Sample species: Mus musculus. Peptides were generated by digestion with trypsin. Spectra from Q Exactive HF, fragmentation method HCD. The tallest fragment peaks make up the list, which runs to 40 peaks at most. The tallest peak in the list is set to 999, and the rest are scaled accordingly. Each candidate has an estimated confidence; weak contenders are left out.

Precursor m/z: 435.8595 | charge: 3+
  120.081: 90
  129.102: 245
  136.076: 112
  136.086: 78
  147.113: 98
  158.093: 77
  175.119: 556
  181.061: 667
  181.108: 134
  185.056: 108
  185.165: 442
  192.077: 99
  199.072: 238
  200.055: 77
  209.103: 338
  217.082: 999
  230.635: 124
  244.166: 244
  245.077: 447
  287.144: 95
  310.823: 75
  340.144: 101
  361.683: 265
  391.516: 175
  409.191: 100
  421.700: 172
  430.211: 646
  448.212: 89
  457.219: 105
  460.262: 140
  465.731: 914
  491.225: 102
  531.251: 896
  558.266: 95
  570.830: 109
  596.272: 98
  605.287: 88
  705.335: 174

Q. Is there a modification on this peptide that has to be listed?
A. No, none.

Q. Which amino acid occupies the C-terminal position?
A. Residue: arginine (R).

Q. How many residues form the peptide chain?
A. Its length is 10 residues.

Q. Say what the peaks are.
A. 120.081 is immonium F, 158.093 is y1-NH3, 175.119 is y1, 181.108 is int. AH-CO, 209.103 is int. AH, 217.082 is a2, 230.635 is y3^2, 245.077 is b2, 310.823 is y7^3, 340.144 is int. MAH, 361.683 is y5^2, 421.700 is y6-NH3^2, 430.211 is y6^2, 457.219 is y7-NH3^2, 460.262 is y3, 465.731 is y7^2, 531.251 is y8^2, 558.266 is y4-NH3, 705.335 is y5-NH3

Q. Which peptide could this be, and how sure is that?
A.
1. DEMAHFDRER, very high, 99%